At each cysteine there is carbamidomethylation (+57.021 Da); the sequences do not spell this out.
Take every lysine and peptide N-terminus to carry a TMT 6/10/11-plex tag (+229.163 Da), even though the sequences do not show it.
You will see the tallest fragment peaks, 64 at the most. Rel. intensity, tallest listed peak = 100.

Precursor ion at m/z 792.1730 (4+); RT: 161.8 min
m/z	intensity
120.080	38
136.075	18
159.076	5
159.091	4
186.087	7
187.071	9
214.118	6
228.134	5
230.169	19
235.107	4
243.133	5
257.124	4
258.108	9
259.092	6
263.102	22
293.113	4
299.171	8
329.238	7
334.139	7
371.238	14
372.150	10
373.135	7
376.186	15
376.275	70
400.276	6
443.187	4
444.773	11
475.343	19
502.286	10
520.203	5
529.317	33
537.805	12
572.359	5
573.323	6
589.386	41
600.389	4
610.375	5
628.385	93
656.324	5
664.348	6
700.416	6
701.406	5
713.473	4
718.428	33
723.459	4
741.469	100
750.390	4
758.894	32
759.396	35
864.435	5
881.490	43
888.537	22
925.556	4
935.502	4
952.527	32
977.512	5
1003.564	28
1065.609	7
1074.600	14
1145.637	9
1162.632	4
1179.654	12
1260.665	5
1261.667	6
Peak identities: 376.275 is y1 | 475.343 is y2 | 589.386 is y3 | 718.428 is y4 | 881.490 is y5 | 952.527 is y6 | 1065.609 is y7 | 1179.654 is y8 | 329.238 is b1 | 400.276 is b2 | 529.317 is b3 | 628.385 is b4 | 741.469 is b5 | 888.537 is b6 | 1003.564 is b7 | 1074.600 is b8 | 1145.637 is b9 | 1260.665 is b10 | 572.359 is y3-NH3 | 700.416 is y4-H2O | 701.406 is y4-NH3 | 935.502 is y6-NH3 | 1162.632 is y8-NH3 | 610.375 is b4-H2O | 723.459 is b5-H2O | 600.389 is a4 | 713.473 is a5 | 159.076 is int. DA-CO | 186.087 is int. AN | 187.071 is int. DA | 214.118 is int. VN | 228.134 is int. NL | 235.107 is int. AY | 243.133 is int. IE | 257.124 is int. ANA | 258.108 is int. DAA | 259.092 is int. EE | 263.102 is int. FD | 293.113 is int. YE | 299.171 is int. NAI | 334.139 is int. FDA | 372.150 is int. ADAN | 373.135 is int. DAAD | 376.186 is int. LFD | 120.080 is F immonium | 136.075 is Y immonium | 230.169 is tag ion | 1261.667 is b10 isotope
Peptide candidates:
1. VAEVLFDAADANAIEEVNLAYENVK - firm
Error: -0.6 ppm
Explained intensity: 83%
Residues the ladder does not order: A11-V17

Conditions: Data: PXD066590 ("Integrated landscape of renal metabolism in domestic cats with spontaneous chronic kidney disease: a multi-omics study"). Material from Felis catus was analysed. The sample: material: kidney cortex. Peptides were produced with trypsin as the protease. For these measurements the instrument was Orbitrap Fusion Lumos.